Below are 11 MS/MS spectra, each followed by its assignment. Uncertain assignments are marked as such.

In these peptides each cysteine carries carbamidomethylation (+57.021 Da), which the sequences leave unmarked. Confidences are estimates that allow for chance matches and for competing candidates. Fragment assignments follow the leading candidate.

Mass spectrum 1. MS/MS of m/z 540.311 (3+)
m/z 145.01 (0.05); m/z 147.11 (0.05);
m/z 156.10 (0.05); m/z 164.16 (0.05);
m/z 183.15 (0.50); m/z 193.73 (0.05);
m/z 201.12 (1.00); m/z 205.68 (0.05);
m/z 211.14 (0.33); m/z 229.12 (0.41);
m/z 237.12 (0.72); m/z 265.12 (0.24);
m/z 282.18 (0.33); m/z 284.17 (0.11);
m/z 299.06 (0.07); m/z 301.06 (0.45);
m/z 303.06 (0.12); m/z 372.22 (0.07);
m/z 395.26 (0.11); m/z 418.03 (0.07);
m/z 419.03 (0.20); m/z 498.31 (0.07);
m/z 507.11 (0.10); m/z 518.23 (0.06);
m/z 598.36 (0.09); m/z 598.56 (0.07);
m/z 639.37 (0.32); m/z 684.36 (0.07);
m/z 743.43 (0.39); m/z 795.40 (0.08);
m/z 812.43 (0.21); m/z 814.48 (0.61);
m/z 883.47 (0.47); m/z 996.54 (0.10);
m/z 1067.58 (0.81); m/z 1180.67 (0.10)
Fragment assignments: 147.11 y_1; 284.17 y_2; 498.31 y_4; 684.36 y_6; 812.43 y_7; 883.47 y_8; 996.54 y_9; 1067.58 y_10; 1180.67 y_11; 639.37 y_12++; 229.12 b_2; 795.40 y_7-NH3; 743.43 y_14-H2O++; 201.12 a_2; 183.15 int. LP-CO; 211.14 int. LP; 282.18 int. PIA; 395.26 int. LPIA
Peptide matches:
* DILPIALAQN(+0.98)ATLHK: 95%
Intensity explained: 64%

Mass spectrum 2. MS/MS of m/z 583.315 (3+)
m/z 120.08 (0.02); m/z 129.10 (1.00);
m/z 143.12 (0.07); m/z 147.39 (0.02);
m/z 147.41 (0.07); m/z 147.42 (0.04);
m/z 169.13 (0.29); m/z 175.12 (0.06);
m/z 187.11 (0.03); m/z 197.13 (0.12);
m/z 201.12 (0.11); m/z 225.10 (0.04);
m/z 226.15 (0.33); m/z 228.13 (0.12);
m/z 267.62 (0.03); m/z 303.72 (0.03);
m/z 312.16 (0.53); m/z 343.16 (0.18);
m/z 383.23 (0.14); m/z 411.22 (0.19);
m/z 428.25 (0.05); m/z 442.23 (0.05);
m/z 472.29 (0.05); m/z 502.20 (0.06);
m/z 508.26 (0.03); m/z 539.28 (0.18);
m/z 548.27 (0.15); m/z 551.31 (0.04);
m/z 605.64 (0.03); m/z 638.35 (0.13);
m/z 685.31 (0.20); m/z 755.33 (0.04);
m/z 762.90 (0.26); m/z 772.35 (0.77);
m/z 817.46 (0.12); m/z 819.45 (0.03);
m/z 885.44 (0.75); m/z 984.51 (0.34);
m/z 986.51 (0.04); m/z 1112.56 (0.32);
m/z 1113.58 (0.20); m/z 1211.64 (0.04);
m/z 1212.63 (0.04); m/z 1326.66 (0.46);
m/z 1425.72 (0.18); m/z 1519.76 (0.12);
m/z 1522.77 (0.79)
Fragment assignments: 175.12 y_1; 548.27 y_4; 685.31 y_5; 343.16 y_5++; 772.35 y_6; 885.44 y_7; 984.51 y_8; 1112.56 y_9; 1211.64 y_10; 1326.66 y_11; 1425.72 y_12; 1522.77 y_13; 508.26 y_13+++; 226.15 b_2; 755.33 y_6-NH3; 169.13 int. PV-CO; 197.13 int. PV; 201.12 int. IS; 225.10 int. SH; 228.13 int. VQ; 312.16 int. PVD; 411.22 int. PVDV; 428.25 int. QVIS; 442.23 int. VDVQ; 539.28 int. PVDVQ; 638.35 int. PVDVQV
Peptide matches:
* PKPVDVQVISHNMQR: 99%
Intensity explained: 72%

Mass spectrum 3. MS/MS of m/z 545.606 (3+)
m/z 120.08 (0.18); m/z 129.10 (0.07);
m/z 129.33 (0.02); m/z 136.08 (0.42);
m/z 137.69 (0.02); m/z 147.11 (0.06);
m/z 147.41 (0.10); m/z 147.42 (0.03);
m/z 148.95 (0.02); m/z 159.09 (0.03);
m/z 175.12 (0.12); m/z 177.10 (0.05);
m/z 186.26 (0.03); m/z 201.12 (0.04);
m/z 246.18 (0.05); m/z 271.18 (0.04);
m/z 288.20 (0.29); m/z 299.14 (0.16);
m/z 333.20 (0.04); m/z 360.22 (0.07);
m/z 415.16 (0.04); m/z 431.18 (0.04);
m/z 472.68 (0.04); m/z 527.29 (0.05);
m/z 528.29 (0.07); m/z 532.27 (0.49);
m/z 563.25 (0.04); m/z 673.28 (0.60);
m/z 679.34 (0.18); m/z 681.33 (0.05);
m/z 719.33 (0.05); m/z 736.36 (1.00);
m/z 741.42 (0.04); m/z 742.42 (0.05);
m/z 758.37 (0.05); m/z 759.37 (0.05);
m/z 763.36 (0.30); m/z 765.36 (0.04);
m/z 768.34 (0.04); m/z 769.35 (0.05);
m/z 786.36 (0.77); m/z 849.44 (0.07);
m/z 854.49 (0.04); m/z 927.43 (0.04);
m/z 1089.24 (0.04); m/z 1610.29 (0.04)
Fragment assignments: 147.11 y_1; 246.18 y_2; 360.22 y_3; 532.27 y_5; 679.34 y_6; 736.36 y_7; 849.44 y_8; 673.28 b_6; 786.36 b_7; 129.10 y_1-H2O; 719.33 y_7-NH3; 768.34 b_7-H2O; 120.08 imm F
Peptide matches:
* KNDDAELLGFGN(+0.98)NVK: 90%
Intensity explained: 59%

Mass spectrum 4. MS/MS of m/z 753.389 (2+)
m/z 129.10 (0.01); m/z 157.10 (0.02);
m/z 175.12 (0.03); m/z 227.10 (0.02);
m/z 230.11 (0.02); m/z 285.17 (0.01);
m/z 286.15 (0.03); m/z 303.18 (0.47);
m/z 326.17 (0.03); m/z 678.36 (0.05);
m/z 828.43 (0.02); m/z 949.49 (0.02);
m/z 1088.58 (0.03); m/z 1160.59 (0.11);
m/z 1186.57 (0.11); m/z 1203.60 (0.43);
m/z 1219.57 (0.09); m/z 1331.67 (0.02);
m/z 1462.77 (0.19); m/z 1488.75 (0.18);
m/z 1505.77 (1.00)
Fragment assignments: 175.12 y_1; 303.18 y_2; 678.36 y_5; 949.49 y_7; 157.10 b_1; 828.43 b_7; 1088.58 b_9; 1203.60 b_10; 1331.67 b_11; 285.17 y_2-H2O; 286.15 y_2-NH3; 1219.57 y_10-NH3; 1186.57 b_10-NH3; 129.10 a_1; 1505.77 parent
Peptide matches:
* (+43.01)-LISAERDFIDQR: 90%
Intensity explained: 81%

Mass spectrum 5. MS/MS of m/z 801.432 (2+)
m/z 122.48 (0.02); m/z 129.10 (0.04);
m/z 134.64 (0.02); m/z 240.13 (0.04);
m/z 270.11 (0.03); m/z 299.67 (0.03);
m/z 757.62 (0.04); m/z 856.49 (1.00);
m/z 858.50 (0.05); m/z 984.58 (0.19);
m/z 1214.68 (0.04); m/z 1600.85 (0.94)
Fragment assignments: 856.49 y_8; 984.58 y_9; 1214.68 y_11; 1600.85 parent
Peptide matches:
* ISADTEKPSAAIIER via the M+1 peak: 60%

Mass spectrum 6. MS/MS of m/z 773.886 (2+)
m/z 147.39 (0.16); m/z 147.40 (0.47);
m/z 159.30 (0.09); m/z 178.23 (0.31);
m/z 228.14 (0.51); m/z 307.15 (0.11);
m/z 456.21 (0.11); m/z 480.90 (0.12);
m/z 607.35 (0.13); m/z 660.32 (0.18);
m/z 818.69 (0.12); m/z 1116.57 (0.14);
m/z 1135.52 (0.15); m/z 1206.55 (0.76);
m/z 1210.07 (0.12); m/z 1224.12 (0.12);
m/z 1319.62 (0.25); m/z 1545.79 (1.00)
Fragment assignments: 307.15 y_2; 1135.52 y_9; 1206.55 y_10; 1319.62 y_11; 660.32 y_11++; 228.14 b_3
Peptide matches:
* GAVLANELRN(+0.98)NSCK: 45%
* GAVLAN(+0.98)ELRNNSCK: 30%
* GAVLANELRNN(+0.98)SCK: 10%
Same sequence; the site is what is uncertain.

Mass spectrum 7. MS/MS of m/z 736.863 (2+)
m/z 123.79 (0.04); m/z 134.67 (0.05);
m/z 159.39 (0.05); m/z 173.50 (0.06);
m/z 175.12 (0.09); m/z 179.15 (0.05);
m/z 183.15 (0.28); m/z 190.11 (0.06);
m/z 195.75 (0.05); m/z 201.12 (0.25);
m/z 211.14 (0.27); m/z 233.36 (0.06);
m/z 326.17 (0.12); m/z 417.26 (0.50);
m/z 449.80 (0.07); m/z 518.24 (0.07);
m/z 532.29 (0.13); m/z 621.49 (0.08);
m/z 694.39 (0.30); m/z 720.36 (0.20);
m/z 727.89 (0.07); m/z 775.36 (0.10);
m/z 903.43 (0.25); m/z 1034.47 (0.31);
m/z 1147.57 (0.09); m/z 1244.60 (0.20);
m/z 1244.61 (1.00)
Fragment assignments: 417.26 y_3; 532.29 y_4; 775.36 y_6; 903.43 y_7; 1034.47 y_8; 1147.57 y_9; 1244.61 y_10; 326.17 b_3; 201.12 a_2; 183.15 int. LP-CO; 211.14 int. LP
Peptide matches:
* DLPLMQQDN(+0.98)NRK: 98%
Intensity explained: 69%

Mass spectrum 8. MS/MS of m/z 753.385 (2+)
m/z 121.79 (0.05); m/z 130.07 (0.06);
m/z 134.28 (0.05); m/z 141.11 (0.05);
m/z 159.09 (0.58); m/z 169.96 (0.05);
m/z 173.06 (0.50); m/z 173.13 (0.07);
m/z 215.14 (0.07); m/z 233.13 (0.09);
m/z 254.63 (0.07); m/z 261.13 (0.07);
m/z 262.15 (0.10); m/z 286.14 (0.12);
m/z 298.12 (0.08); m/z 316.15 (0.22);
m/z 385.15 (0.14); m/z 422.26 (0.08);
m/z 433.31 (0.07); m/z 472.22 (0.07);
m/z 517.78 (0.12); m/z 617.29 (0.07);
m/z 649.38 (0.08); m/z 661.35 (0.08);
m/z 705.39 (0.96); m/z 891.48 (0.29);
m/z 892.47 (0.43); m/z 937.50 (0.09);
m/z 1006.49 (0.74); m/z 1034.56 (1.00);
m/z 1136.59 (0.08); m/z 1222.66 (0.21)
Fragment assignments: 661.35 y_6; 937.50 y_8; 1034.56 y_9; 517.78 y_9++; 173.06 b_1; 286.14 b_2; 472.22 b_3; 617.29 int. PYIEN; 159.09 imm W
Peptide matches:
* (+43.01)-EIWPYIENVATK: 40%

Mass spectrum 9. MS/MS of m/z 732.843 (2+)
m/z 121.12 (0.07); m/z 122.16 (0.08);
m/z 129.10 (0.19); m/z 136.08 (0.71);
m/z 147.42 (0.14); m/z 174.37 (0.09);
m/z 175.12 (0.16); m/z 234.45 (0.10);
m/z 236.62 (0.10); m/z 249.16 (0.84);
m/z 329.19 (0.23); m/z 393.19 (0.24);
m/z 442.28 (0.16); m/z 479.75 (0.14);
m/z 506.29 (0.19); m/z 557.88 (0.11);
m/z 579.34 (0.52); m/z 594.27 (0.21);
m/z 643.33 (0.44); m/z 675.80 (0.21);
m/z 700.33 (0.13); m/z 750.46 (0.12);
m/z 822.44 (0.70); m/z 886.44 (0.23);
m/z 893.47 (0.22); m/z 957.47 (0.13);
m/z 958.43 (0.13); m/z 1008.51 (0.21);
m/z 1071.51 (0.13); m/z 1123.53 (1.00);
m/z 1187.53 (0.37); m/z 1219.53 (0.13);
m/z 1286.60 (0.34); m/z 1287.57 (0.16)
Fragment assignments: 175.12 y_1; 393.19 y_3; 643.33 y_5; 886.44 y_7; 957.47 y_8; 1187.53 y_10; 594.27 y_10++; 675.80 y_11++; 1071.51 b_9; 329.19 y_3-CH4SO; 442.28 y_4-CH4SO; 579.34 y_5-CH4SO; 822.44 y_7-CH4SO; 1123.53 y_10-CH4SO; 1286.60 y_11-CH4SO; 249.16 a_2; 136.08 imm Y
Peptide matches:
* IYDDAGWHIAM(+15.99)R via the M+1 peak: 99%
Intensity explained: 74%

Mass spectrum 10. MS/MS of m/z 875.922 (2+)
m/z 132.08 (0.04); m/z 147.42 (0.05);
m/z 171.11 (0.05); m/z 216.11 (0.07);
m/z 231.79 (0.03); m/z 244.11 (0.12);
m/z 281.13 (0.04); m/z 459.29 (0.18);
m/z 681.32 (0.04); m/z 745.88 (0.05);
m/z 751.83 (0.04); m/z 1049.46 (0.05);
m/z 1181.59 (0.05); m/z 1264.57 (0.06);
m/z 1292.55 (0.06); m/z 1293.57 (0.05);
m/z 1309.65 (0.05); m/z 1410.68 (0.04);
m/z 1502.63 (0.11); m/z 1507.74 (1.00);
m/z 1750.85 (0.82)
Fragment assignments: 459.29 y_4; 1309.65 y_12; 1410.68 y_13; 1507.74 y_14; 244.11 b_2; 1292.55 b_12; 216.11 a_2; 1750.85 parent
Peptide matches:
* GWPTGADIQNTEPSKK plus a sodium ion in place of a proton (+21.982 Da), site not determined: 40%

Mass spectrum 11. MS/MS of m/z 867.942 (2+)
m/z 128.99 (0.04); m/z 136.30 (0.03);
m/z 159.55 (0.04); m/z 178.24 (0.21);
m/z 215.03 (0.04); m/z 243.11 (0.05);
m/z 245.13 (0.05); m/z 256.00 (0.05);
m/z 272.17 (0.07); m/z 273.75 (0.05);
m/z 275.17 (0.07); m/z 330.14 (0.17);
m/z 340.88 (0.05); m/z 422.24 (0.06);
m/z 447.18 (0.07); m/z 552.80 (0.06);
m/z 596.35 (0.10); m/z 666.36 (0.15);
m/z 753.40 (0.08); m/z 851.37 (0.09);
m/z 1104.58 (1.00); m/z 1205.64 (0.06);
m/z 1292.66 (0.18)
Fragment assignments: 272.17 y_2; 596.35 y_5; 1104.58 y_10; 552.80 y_10++; 1292.66 y_12; 330.14 b_3
Peptide matches:
* SNQLSTPGPQEPINPR: 90%
Intensity explained: 58%

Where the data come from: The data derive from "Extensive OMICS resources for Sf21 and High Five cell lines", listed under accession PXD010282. The study's record names Spodoptera frugiperda and Trichoplusia ni. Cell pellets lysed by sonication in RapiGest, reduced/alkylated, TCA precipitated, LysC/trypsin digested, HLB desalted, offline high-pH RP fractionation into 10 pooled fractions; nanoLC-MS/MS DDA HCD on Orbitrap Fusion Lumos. Protease used: trypsin. Fragment m/z values are singly charged equivalents where a charge could be assigned, and as recorded otherwise.